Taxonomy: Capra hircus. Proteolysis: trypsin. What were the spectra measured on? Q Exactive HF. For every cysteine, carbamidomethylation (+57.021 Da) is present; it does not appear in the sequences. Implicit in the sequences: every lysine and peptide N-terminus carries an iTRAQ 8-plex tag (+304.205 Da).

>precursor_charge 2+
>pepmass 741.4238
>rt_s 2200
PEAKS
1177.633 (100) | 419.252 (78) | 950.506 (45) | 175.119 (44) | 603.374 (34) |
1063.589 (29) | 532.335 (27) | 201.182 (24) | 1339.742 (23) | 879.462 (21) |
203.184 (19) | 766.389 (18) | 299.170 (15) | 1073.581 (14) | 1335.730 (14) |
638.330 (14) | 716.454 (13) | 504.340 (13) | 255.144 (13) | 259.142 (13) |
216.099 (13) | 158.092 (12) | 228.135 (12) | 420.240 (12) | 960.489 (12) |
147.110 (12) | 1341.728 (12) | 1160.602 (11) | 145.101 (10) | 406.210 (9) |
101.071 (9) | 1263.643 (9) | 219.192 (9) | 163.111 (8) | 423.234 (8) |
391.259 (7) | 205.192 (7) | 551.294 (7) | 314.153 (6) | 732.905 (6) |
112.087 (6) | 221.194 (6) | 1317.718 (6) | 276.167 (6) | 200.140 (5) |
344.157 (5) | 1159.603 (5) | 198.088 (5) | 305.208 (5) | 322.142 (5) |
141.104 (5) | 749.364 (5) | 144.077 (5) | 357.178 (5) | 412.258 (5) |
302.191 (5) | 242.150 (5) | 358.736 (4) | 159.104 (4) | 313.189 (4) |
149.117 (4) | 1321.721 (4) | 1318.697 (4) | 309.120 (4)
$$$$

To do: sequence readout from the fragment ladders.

Neutral precursor mass: 1480.833 Da, from m/z 741.4238 at charge 2+.

From the C-terminus, the y series, with water plus one proton (19.018) as its origin:
y1 175.119: +156.101 = R
y2 276.167: +101.048 = T
y3 423.234: +147.067 = F
y4 551.294: +128.060 = Q
y5 638.330: +87.036 = S
y6 766.389: +128.059 = Q
y7 879.462: +113.073 = L/I
y8 950.506: +71.044 = A
y9 1063.589: +113.083 = L/I
Subtract the last y ion from the whole peptide (MH+): 418.25 = N with the terminal +304.21

From a start of one proton (1.007), the b ions read from the N-terminal end:
b1 419.252: +418.245 = N with the terminal +304.21
b2 532.335: +113.083 = L/I
b3 603.374: +71.039 = A
b4 716.454: +113.080 = L/I

The matched peptide reads NIAIQSQFTR and has a calculated mass of 1480.830 Da. The masses do not tell L from I, so that choice is not read from the ladders.

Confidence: 0.99
Ions assigned: 175.12 is y1; 276.17 is y2; 423.23 is y3; 551.29 is y4; 638.33 is y5; 766.39 is y6; 879.46 is y7; 950.51 is y8; 1063.59 is y9; 419.25 is b1; 532.34 is b2; 603.37 is b3; 716.45 is b4; 158.09 is y1-NH3; 259.14 is y2-NH3; 406.21 is y3-NH3; 749.36 is y6-NH3; 391.26 is a1; 504.34 is a2; 732.91 is precursor-NH3++; 198.09 is int QS-H2O; 216.10 is int QS; 242.15 is int IQ; 313.19 is int AIQ; 344.16 is int QSQ; 101.07 is imm(Q); 112.09 is imm(R-NH3)